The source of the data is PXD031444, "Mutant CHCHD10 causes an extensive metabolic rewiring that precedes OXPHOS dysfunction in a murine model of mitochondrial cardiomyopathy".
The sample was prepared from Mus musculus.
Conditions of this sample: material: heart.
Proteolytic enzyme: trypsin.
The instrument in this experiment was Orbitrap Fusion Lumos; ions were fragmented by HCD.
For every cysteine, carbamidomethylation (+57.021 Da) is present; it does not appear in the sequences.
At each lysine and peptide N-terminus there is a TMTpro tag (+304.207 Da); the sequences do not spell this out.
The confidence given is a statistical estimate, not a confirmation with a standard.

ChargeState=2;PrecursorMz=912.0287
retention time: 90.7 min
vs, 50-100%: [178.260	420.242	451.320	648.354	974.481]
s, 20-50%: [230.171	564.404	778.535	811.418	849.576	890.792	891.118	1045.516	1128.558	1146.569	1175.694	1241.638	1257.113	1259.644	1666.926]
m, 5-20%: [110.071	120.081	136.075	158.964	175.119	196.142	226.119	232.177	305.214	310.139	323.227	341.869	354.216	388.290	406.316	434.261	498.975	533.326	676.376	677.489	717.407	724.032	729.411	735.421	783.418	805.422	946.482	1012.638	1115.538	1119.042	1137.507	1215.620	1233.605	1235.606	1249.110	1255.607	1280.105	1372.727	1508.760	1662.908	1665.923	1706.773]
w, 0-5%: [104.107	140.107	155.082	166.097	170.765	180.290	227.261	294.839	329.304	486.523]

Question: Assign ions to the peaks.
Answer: y1 at 451.320, y2 at 564.404, y3 at 677.489, y4 at 778.535, y5 at 849.576, y6 at 1012.638, y7 at 1175.694, b1 at 420.242, b2 at 533.326, b3 at 648.354, b4 at 811.418, b5 at 974.481, b6 at 1045.516, b7 at 1146.569, b8 at 1259.644, b9 at 1372.727, b7-18 at 1128.558, b8-18 at 1241.638, a4 at 783.418, a5 at 946.482, imm Y at 136.075, tag ion at 305.214

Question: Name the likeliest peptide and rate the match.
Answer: {"DLDYYATLLK": "99%"}

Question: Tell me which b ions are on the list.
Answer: b1, b2, b3, b4, b5, b6, b7, b8 and b9.

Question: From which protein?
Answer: AP-1 complex subunit beta-1 (Ap1b1, O35643), residues 273 to 282.